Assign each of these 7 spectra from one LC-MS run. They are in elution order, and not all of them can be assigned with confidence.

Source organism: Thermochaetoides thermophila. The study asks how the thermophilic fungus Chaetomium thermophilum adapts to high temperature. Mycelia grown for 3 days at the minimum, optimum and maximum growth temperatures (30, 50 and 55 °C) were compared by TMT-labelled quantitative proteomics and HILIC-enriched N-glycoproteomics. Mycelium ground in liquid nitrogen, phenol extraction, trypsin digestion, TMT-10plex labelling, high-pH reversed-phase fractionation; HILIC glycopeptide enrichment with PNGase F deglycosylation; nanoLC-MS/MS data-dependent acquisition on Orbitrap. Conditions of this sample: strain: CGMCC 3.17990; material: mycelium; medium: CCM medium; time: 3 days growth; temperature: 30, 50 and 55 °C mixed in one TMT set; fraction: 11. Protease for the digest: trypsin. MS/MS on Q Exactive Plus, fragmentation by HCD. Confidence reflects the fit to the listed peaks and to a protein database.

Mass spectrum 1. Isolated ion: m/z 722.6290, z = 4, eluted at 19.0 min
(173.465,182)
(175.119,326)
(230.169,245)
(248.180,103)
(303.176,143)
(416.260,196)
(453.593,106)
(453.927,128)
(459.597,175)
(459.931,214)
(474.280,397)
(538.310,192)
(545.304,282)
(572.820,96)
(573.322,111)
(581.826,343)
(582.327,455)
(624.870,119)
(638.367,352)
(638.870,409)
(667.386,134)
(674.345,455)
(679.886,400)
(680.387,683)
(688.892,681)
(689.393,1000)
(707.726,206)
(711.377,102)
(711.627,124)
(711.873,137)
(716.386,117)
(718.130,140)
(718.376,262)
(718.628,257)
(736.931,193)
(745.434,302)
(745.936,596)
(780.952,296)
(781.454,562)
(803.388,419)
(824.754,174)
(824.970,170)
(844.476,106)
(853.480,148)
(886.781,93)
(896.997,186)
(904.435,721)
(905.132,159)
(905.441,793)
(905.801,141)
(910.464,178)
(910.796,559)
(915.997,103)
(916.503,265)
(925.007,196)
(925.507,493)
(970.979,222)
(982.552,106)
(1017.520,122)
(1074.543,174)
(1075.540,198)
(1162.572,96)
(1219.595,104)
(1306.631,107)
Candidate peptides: unidentified

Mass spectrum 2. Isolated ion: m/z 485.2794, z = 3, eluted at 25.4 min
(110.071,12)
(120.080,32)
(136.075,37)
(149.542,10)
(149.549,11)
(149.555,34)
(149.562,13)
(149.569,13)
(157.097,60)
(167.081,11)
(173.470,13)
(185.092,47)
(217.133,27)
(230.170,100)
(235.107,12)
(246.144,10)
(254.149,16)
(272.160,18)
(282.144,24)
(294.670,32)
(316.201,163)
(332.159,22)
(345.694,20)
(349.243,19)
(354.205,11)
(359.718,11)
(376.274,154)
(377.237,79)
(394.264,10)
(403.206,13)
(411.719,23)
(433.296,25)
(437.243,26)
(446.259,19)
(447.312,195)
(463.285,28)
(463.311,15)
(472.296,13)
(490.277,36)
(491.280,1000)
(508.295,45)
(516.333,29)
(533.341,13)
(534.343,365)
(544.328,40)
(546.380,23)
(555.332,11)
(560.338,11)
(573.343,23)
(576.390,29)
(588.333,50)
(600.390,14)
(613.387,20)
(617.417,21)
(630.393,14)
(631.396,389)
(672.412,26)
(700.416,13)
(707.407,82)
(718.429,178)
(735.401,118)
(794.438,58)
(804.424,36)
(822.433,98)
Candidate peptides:
- [TMT6plex]-FNPFSPSAK[TMT6plex] picked at isotope +1 - 0.99
Calculated mass: 1451.8178 Da
Explained intensity: 82%
Bond coverage: 8 of 8
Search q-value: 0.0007
Organism: Chaetomium thermophilum
Labelled peaks:
(110.071,12) [?]
(120.080,32) [F immonium]
(136.075,37) [?]
(149.542,10) [?]
(149.549,11) [?]
(149.555,34) [?]
(149.562,13) [?]
(149.569,13) [?]
(157.097,60) [int SP-CO]
(167.081,11) [int SP-H2O]
(173.470,13) [?]
(185.092,47) [int SP]
(217.133,27) [?]
(230.170,100) [whole tag]
(235.107,12) [int FS]
(246.144,10) [?]
(254.149,16) [?]
(272.160,18) [?]
(282.144,24) [?]
(294.670,32) [?]
(316.201,163) [y4 2+]
(332.159,22) [int PFS]
(345.694,20) [?]
(349.243,19) [a1]
(354.205,11) [?]
(359.718,11) [y5 2+]
(376.274,154) [y1]
(377.237,79) [b1]
(394.264,10) [?]
(403.206,13) [?]
(411.719,23) [?]
(433.296,25) [?]
(437.243,26) [?]
(446.259,19) [?]
(447.312,195) [y2]
(463.285,28) [a2]
(463.311,15) [?]
(472.296,13) [?]
(490.277,36) [?]
(491.280,1000) [b2]
(508.295,45) [?]
(516.333,29) [y3-H2O]
(533.341,13) [?]
(534.343,365) [y3]
(544.328,40) [?]
(546.380,23) [?]
(555.332,11) [?]
(560.338,11) [a3]
(573.343,23) [?]
(576.390,29) [?]
(588.333,50) [b3]
(600.390,14) [?]
(613.387,20) [y4-H2O]
(617.417,21) [?]
(630.393,14) [?]
(631.396,389) [y4]
(672.412,26) [?]
(700.416,13) [y5-H2O]
(707.407,82) [a4]
(718.429,178) [y5]
(735.401,118) [b4]
(794.438,58) [a5]
(804.424,36) [b5-H2O]
(822.433,98) [b5]

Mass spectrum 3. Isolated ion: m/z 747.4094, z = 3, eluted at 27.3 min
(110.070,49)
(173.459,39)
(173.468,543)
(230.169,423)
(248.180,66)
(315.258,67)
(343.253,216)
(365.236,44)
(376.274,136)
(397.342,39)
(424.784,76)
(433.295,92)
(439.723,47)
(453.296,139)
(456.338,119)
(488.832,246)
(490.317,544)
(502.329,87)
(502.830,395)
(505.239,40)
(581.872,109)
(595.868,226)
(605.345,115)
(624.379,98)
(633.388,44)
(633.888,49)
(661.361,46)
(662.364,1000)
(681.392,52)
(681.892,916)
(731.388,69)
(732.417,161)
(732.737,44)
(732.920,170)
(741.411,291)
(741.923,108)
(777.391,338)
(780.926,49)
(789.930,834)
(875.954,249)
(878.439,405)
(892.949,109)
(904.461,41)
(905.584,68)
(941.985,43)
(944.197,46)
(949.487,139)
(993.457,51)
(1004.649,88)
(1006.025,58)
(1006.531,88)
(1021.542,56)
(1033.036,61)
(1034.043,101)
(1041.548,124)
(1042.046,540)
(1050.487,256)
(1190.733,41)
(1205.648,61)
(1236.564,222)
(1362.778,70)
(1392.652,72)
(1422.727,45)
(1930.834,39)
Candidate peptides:
- [TMT6plex]-LGPDEHRIAIGGDGMGGK[TMT6plex] picked at isotope +2 - 0.75
Labelled peaks:
(110.070,49) [H immonium]
(173.459,39) [?]
(173.468,543) [?]
(230.169,423) [whole tag]
(248.180,66) [?]
(315.258,67) [a1]
(343.253,216) [b1]
(365.236,44) [?]
(376.274,136) [y1]
(397.342,39) [?]
(424.784,76) [?]
(433.295,92) [y2]
(439.723,47) [?]
(453.296,139) [?]
(456.338,119) [?]
(488.832,246) [?]
(490.317,544) [y3]
(502.329,87) [?]
(502.830,395) [?]
(505.239,40) [?]
(581.872,109) [?]
(595.868,226) [?]
(605.345,115) [?]
(624.379,98) [?]
(633.388,44) [?]
(633.888,49) [?]
(661.361,46) [?]
(662.364,1000) [?]
(681.392,52) [?]
(681.892,916) [?]
(731.388,69) [?]
(732.417,161) [?]
(732.737,44) [?]
(732.920,170) [?]
(741.411,291) [?]
(741.923,108) [?]
(777.391,338) [?]
(780.926,49) [b13 2+]
(789.930,834) [?]
(875.954,249) [?]
(878.439,405) [?]
(892.949,109) [?]
(904.461,41) [?]
(905.584,68) [?]
(941.985,43) [?]
(944.197,46) [?]
(949.487,139) [?]
(993.457,51) [?]
(1004.649,88) [?]
(1006.025,58) [?]
(1006.531,88) [?]
(1021.542,56) [?]
(1033.036,61) [?]
(1034.043,101) [?]
(1041.548,124) [?]
(1042.046,540) [?]
(1050.487,256) [?]
(1190.733,41) [?]
(1205.648,61) [?]
(1236.564,222) [?]
(1362.778,70) [?]
(1392.652,72) [?]
(1422.727,45) [?]
(1930.834,39) [?]

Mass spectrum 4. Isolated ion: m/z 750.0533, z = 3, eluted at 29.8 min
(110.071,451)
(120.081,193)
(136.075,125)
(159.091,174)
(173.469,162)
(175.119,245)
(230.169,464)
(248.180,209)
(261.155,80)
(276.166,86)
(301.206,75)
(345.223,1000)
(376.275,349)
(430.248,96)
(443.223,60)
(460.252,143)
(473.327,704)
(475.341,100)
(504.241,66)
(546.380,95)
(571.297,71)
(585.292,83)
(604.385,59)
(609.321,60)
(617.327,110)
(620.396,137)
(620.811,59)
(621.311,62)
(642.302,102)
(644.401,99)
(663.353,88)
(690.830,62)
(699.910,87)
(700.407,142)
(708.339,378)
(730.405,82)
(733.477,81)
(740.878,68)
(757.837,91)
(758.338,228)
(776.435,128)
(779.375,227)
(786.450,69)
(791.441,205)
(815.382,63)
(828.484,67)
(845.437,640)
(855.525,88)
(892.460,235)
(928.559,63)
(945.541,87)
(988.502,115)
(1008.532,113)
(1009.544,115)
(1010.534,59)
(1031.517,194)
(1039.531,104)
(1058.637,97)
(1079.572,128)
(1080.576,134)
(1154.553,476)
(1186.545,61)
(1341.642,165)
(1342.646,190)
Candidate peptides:
- [TMT6plex]-GGC[Carbamidomethyl]IIDWHAC[Carbamidomethyl]DLFPK[TMT6plex] picked at isotope +1 - 0.99
Calculated mass: 2246.1382 Da
Explained intensity: 41%
Bond coverage: 11 of 14
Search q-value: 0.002
Organism: Chaetomium thermophilum
Labelled peaks:
(110.071,451) [H immonium]
(120.081,193) [F immonium]
(136.075,125) [?]
(159.091,174) [W immonium]
(173.469,162) [?]
(175.119,245) [?]
(230.169,464) [whole tag]
(248.180,209) [?]
(261.155,80) [?]
(276.166,86) [?]
(301.206,75) [?]
(345.223,1000) [?]
(376.275,349) [y1]
(430.248,96) [?]
(443.223,60) [?]
(460.252,143) [?]
(473.327,704) [y2]
(475.341,100) [?]
(504.241,66) [b3]
(546.380,95) [?]
(571.297,71) [?]
(585.292,83) [?]
(604.385,59) [?]
(609.321,60) [?]
(617.327,110) [b4]
(620.396,137) [y3]
(620.811,59) [?]
(621.311,62) [?]
(642.302,102) [?]
(644.401,99) [?]
(663.353,88) [?]
(690.830,62) [?]
(699.910,87) [?]
(700.407,142) [?]
(708.339,378) [?]
(730.405,82) [b5]
(733.477,81) [y4]
(740.878,68) [?]
(757.837,91) [b11 2+]
(758.338,228) [b11 2+ M+1]
(776.435,128) [?]
(779.375,227) [?]
(786.450,69) [?]
(791.441,205) [?]
(815.382,63) [?]
(828.484,67) [?]
(845.437,640) [b6]
(855.525,88) [?]
(892.460,235) [?]
(928.559,63) [?]
(945.541,87) [?]
(988.502,115) [?]
(1008.532,113) [y6]
(1009.544,115) [y6 M+1]
(1010.534,59) [?]
(1031.517,194) [b7]
(1039.531,104) [?]
(1058.637,97) [?]
(1079.572,128) [y7]
(1080.576,134) [y7 M+1]
(1154.553,476) [?]
(1186.545,61) [?]
(1341.642,165) [?]
(1342.646,190) [?]

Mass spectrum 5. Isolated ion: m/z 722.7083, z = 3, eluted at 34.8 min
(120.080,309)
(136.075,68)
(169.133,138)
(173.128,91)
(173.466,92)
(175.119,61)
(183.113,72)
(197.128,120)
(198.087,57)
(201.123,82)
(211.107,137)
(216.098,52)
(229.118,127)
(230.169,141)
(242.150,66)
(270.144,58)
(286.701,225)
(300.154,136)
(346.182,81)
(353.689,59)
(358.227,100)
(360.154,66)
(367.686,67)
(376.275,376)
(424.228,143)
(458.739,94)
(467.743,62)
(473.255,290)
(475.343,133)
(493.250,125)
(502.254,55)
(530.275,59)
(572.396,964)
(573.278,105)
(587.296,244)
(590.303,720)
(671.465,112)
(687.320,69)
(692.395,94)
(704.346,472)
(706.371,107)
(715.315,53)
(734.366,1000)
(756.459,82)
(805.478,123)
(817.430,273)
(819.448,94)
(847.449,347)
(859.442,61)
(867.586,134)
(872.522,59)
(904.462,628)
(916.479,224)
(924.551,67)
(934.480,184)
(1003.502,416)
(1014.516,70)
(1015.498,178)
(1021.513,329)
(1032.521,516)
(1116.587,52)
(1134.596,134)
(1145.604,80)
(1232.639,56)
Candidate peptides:
- [TMT6plex]-QN[Deamidated]GGFLSSLQSLNPFGNR - 0.98
Calculated mass: 2165.1068 Da
Explained intensity: 66%
Bond coverage: 16 of 17
Organism: Chaetomium thermophilum
Labelled peaks:
(120.080,309) [F immonium]
(136.075,68) [?]
(169.133,138) [?]
(173.128,91) [int LS-CO]
(173.466,92) [?]
(175.119,61) [y1]
(183.113,72) [int LS-H2O]
(197.128,120) [?]
(198.087,57) [int QS-H2O]
(201.123,82) [int LS]
(211.107,137) [?]
(216.098,52) [int QS]
(229.118,127) [?]
(230.169,141) [whole tag]
(242.150,66) [int LQ]
(270.144,58) [?]
(286.701,225) [?]
(300.154,136) [?]
(346.182,81) [y3]
(353.689,59) [?]
(358.227,100) [b1]
(360.154,66) [?]
(367.686,67) [?]
(376.275,376) [?]
(424.228,143) [?]
(458.739,94) [?]
(467.743,62) [?]
(473.255,290) [b2]
(475.343,133) [?]
(493.250,125) [y4]
(502.254,55) [?]
(530.275,59) [b3]
(572.396,964) [?]
(573.278,105) [y5-NH3]
(587.296,244) [b4]
(590.303,720) [y5]
(671.465,112) [?]
(687.320,69) [y6-NH3]
(692.395,94) [?]
(704.346,472) [y6]
(706.371,107) [a5]
(715.315,53) [?]
(734.366,1000) [b5]
(756.459,82) [?]
(805.478,123) [?]
(817.430,273) [y7]
(819.448,94) [?]
(847.449,347) [b6]
(859.442,61) [?]
(867.586,134) [?]
(872.522,59) [?]
(904.462,628) [y8]
(916.479,224) [b7-H2O]
(924.551,67) [?]
(934.480,184) [b7]
(1003.502,416) [b8-H2O]
(1014.516,70) [y9-H2O]
(1015.498,178) [y9-NH3]
(1021.513,329) [b8]
(1032.521,516) [y9]
(1116.587,52) [b9-H2O]
(1134.596,134) [b9]
(1145.604,80) [y10]
(1232.639,56) [y11]

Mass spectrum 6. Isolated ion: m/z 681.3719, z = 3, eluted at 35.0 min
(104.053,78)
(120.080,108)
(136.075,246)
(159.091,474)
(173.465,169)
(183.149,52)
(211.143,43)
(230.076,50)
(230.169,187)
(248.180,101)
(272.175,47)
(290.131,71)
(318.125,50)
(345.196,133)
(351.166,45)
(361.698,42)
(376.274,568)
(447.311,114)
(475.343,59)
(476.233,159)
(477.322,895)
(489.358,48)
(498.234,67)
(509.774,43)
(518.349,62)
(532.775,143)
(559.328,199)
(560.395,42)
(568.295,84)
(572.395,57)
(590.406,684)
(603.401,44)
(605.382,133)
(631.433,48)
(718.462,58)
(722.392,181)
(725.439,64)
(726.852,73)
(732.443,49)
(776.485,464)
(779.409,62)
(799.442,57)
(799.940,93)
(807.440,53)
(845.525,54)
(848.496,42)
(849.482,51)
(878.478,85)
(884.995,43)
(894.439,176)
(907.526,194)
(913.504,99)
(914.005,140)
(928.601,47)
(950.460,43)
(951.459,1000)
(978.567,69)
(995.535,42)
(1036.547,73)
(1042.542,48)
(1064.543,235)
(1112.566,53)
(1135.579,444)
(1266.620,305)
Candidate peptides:
- [TMT6plex]-N[Deamidated]TLYGDGLAMWLTK[TMT6plex] - 0.99
Calculated mass: 2041.0960 Da
Explained intensity: 71%
Bond coverage: 12 of 13
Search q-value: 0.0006
Organism: Chaetomium thermophilum
Labelled peaks:
(104.053,78) [M immonium]
(120.080,108) [?]
(136.075,246) [Y immonium]
(159.091,474) [W immonium]
(173.465,169) [?]
(183.149,52) [?]
(211.143,43) [?]
(230.076,50) [int GDG]
(230.169,187) [whole tag]
(248.180,101) [?]
(272.175,47) [?]
(290.131,71) [int MW-CO]
(318.125,50) [int MW]
(345.196,133) [b1]
(351.166,45) [?]
(361.698,42) [?]
(376.274,568) [y1]
(447.311,114) [?]
(475.343,59) [?]
(476.233,159) [?]
(477.322,895) [y2]
(489.358,48) [?]
(498.234,67) [?]
(509.774,43) [?]
(518.349,62) [?]
(532.775,143) [?]
(559.328,199) [b3]
(560.395,42) [?]
(568.295,84) [?]
(572.395,57) [y3-H2O]
(590.406,684) [y3]
(603.401,44) [?]
(605.382,133) [?]
(631.433,48) [?]
(718.462,58) [?]
(722.392,181) [b4]
(725.439,64) [?]
(726.852,73) [?]
(732.443,49) [?]
(776.485,464) [y4]
(779.409,62) [b5]
(799.442,57) [?]
(799.940,93) [?]
(807.440,53) [?]
(845.525,54) [?]
(848.496,42) [?]
(849.482,51) [?]
(878.478,85) [?]
(884.995,43) [?]
(894.439,176) [b6]
(907.526,194) [y5]
(913.504,99) [?]
(914.005,140) [?]
(928.601,47) [?]
(950.460,43) [?]
(951.459,1000) [b7]
(978.567,69) [y6]
(995.535,42) [?]
(1036.547,73) [a8]
(1042.542,48) [?]
(1064.543,235) [b8]
(1112.566,53) [?]
(1135.579,444) [b9]
(1266.620,305) [b10]

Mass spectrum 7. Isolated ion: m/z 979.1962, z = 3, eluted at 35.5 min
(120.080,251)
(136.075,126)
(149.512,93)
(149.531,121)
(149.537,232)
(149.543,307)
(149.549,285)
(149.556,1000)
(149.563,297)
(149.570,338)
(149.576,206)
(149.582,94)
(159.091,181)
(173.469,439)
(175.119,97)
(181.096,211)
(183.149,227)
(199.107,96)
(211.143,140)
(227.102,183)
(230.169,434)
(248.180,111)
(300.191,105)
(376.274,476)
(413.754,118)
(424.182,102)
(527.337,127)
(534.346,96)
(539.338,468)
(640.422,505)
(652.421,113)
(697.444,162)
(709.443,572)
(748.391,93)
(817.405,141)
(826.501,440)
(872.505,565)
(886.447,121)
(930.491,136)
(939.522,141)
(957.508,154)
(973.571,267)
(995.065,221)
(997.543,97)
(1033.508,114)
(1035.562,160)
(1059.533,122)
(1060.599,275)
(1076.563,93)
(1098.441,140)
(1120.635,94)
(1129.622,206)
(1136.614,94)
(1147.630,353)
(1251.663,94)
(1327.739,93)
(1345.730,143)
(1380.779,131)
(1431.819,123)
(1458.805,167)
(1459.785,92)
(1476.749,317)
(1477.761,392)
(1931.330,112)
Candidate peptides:
- [TMT6plex]-SPLLWFSSPTLPENTYYGIYK[TMT6plex] picked at isotope +1 - 0.99
Calculated mass: 2933.5621 Da
Explained intensity: 53%
Bond coverage: 15 of 20
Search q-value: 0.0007
Organism: Chaetomium thermophilum
Labelled peaks:
(120.080,251) [F immonium]
(136.075,126) [Y immonium]
(149.512,93) [?]
(149.531,121) [?]
(149.537,232) [?]
(149.543,307) [?]
(149.549,285) [?]
(149.556,1000) [?]
(149.563,297) [?]
(149.570,338) [?]
(149.576,206) [?]
(149.582,94) [?]
(159.091,181) [W immonium]
(173.469,439) [?]
(175.119,97) [?]
(181.096,211) [int PT-H2O]
(183.149,227) [int PL-CO]
(199.107,96) [int PT]
(211.143,140) [int PL]
(227.102,183) [int PE]
(230.169,434) [whole tag]
(248.180,111) [?]
(300.191,105) [?]
(376.274,476) [y1]
(413.754,118) [?]
(424.182,102) [?]
(527.337,127) [b3]
(534.346,96) [?]
(539.338,468) [y2]
(640.422,505) [b4]
(652.421,113) [y3]
(697.444,162) [?]
(709.443,572) [y4]
(748.391,93) [?]
(817.405,141) [?]
(826.501,440) [b5]
(872.505,565) [y5]
(886.447,121) [?]
(930.491,136) [?]
(939.522,141) [?]
(957.508,154) [?]
(973.571,267) [b6]
(995.065,221) [?]
(997.543,97) [?]
(1033.508,114) [?]
(1035.562,160) [y6]
(1059.533,122) [?]
(1060.599,275) [b7]
(1076.563,93) [?]
(1098.441,140) [?]
(1120.635,94) [?]
(1129.622,206) [b8-H2O]
(1136.614,94) [y7]
(1147.630,353) [b8]
(1251.663,94) [?]
(1327.739,93) [?]
(1345.730,143) [b10]
(1380.779,131) [?]
(1431.819,123) [?]
(1458.805,167) [b11]
(1459.785,92) [?]
(1476.749,317) [y10]
(1477.761,392) [y10 M+1]
(1931.330,112) [?]